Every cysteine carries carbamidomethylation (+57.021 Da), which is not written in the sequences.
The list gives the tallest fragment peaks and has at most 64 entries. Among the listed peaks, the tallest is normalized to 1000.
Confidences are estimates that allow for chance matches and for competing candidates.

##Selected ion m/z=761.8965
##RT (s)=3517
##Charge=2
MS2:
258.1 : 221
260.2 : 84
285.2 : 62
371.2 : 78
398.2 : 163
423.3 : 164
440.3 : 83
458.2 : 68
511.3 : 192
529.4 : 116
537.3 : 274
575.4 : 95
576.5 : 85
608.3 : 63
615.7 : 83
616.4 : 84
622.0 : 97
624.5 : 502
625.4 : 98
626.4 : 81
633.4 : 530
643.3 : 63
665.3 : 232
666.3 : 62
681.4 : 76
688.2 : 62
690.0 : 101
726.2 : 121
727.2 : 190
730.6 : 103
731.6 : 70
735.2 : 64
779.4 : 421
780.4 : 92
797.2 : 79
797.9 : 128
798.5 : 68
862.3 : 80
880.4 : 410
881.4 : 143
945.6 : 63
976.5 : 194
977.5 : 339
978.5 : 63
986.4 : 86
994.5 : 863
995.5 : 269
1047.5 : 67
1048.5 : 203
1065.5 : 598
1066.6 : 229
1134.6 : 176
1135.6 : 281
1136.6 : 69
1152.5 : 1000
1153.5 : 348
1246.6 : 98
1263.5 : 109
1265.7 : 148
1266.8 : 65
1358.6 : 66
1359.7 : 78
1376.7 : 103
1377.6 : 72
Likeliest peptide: SGILSANTNQNYIK 99%
Chemical formula: C65H107N19O23
Calculated monoisotopic mass: 1521.7787 Da
Mass error: -0.2 ppm
Intensity explained: 82%
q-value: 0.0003
Protein: Uncharacterized protein (mhp107, Q601U4)
Residues: 368-381
Stretches of unproven order: S1-G2
Ions assigned:
- 260.2: y2
- 423.3: y3
- 537.3: y4
- 665.3: y5
- 779.4: y6
- 880.4: y7
- 994.5: y8
- 1065.5: y9
- 1152.5: y10
- 1265.7: y11
- 633.4: y11^2
- 690.0: y12^2
- 258.1: b3
- 371.2: b4
- 458.2: b5
- 529.4: b6
- 643.3: b7
- 986.4: b10
- 1263.5: b12
- 1376.7: b13
- 862.3: y7-H2O
- 976.5: y8-H2O
- 977.5: y8-NH3
- 1047.5: y9-H2O
- 1048.5: y9-NH3
- 1134.6: y10-H2O
- 1135.6: y10-NH3
- 624.5: y11-H2O^2
- 440.3: b5-H2O
- 511.3: b6-H2O
- 1358.6: b13-H2O
- 1359.7: b13-NH3
- 666.3: y5 iso1
- 780.4: y6 iso1
- 881.4: y7 iso1
- 978.5: y8-NH3 iso1
- 995.5: y8 iso1
- 1066.6: y9 iso1
- 1136.6: y10-NH3 iso1
- 1153.5: y10 iso1
- 1266.8: y11 iso1
- 1377.6: b13 iso1

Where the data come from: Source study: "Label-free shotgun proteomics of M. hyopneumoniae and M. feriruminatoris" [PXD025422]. The study's record names Mesomycoplasma hyopneumoniae 232 and Mycoplasma feriruminatoris. Sample details: strain: 232; material: cells; medium: Hayflick medium without glucose with 0.5% sodium pyruvate; time: 48 h growth. Protease for the digest: trypsin. Spectra were recorded on LTQ Orbitrap Velos using CID fragmentation. MS2 resolution: low (0.5 m/z tolerance).